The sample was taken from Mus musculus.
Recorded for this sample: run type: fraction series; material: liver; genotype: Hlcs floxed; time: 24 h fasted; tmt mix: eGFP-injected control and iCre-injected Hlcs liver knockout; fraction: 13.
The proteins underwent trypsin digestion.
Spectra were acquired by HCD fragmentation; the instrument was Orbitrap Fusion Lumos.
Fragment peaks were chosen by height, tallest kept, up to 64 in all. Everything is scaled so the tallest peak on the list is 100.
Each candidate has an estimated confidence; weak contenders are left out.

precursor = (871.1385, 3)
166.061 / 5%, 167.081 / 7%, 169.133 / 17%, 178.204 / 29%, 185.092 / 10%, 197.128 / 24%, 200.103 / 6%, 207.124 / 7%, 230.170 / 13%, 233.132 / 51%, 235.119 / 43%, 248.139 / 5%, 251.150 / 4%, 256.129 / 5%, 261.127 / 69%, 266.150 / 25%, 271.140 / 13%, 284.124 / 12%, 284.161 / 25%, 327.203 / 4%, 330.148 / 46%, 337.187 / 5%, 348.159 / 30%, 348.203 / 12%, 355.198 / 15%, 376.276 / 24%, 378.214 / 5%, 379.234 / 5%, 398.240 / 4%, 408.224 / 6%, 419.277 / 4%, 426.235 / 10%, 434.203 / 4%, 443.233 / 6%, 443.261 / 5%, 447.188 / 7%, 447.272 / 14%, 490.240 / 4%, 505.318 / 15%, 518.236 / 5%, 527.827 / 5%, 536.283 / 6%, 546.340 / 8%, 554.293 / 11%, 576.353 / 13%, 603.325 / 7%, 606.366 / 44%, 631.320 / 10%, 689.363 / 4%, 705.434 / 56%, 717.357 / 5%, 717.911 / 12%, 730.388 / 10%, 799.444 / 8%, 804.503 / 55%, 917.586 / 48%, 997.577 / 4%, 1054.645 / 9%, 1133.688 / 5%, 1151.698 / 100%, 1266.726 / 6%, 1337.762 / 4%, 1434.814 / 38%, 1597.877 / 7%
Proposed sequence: M[+15.9949]LSLPSVAAQYPADPHLVVTEK[+229.1629] (secure, 99%)
PTMs: oxidation on M1 and a TMT 6/10/11-plex tag on K22 | Chemical formula: C115[13C]4H192N27[15N]O35S | Error: +0.3 ppm | Bonds covered: 14 of 21 | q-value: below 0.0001 | Protein match: Inter alpha-trypsin inhibitor, heavy chain 4 (Itih4, A6X935) | Taxon: Mus musculus | Precursor neutral mass: 2610.394 Da
Peak annotations:
- 376.276: y1
- 505.318: y2
- 606.366: y3
- 705.434: y4
- 804.503: y5
- 917.586: y6
- 1054.645: y7
- 527.827: y7++
- 1151.698: y8
- 576.353: y8++
- 1266.726: y9
- 1337.762: y10
- 1434.814: y11
- 717.911: y11++
- 1597.877: y12
- 799.444: y12++
- 261.127: b2
- 348.159: b3
- 1133.688: y8-H2O
- 197.128: b2-CH4SO
- 284.161: b3-CH4SO
- 330.148: b3-H2O
- 443.233: b4-H2O
- 233.132: a2
- 167.081: internal PS-H2O
- 185.092: internal PS
- 200.103: internal AQ
- 207.124: internal PH-CO
- 235.119: internal PH
- 251.150: internal HL
- 271.140: internal AAQ
- 284.124: internal PAD
- 348.203: internal PHL
- 355.198: internal PSVA
- 426.235: internal PSVAA
- 434.203: internal AAQY
- 447.188: internal YPAD
- 447.272: internal PHLV
- 518.236: internal PADPH
- 546.340: internal PHLVV
- 554.293: internal PSVAAQ
- 631.320: internal PADPHL
- 230.170: whole tag